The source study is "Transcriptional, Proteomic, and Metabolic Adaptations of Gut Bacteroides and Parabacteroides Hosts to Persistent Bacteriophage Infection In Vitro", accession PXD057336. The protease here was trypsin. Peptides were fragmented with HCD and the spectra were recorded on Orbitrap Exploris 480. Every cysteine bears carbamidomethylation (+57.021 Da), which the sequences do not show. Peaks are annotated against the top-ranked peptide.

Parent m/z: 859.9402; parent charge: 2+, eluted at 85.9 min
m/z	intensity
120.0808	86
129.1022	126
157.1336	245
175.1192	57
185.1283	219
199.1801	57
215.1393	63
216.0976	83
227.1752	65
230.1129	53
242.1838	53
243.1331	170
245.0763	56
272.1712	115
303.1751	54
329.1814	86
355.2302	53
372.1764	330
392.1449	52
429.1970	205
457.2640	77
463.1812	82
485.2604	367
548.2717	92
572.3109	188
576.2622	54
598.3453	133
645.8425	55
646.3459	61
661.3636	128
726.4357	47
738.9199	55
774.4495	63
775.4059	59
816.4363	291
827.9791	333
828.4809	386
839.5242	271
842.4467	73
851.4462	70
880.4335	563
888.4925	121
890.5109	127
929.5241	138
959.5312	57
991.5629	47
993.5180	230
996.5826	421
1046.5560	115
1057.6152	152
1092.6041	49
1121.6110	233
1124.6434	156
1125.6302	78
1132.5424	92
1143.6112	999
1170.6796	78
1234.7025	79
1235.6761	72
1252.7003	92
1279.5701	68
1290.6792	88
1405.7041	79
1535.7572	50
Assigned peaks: y(1) +R at 175.1192; y(3) +AG at 303.1751; y(7) at 661.3636; y(8) +L at 774.4495; y(9) +N at 888.4925; y(10) +A at 959.5312; y(11) +S at 1046.5560; y(12) +P at 1143.6112; y(12)(2+) at 572.3109; y(13) +F at 1290.6792; y(13)(2+) at 645.8425; y(14) +D at 1405.7041; b(2) +AI at 185.1283; b(4) +ED at 429.1970; b(5) +F at 576.2622; a(2) at 157.1336; a(5) at 548.2717; internal EDF at 392.1449; imm. F at 120.0808; y(13)(2+) isotope at 646.3459
Leading candidate: AIEDFPSANLSSALAGR [confident, 99%]
Formula: C74H119N21O26 | Precursor error: +1.4 ppm | Intensity explained: 32% | Bond coverage: 11 of 16 | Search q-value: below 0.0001 | Residues the ladder does not order: A1-I2, S11-L14, A15-G16
Probably co-isolated: IEELIKLPYLANM[Oxidation]R/2 at m/z 859.98, with b(2) at 243.1331; b(3) at 372.1764; b(4) at 485.2604; b(5) at 598.3453; b(6) at 726.4357; b(7) at 839.5242; y(7) at 880.4335; y(8) at 993.5180; y(9) at 1121.6110; y(10) at 1234.7025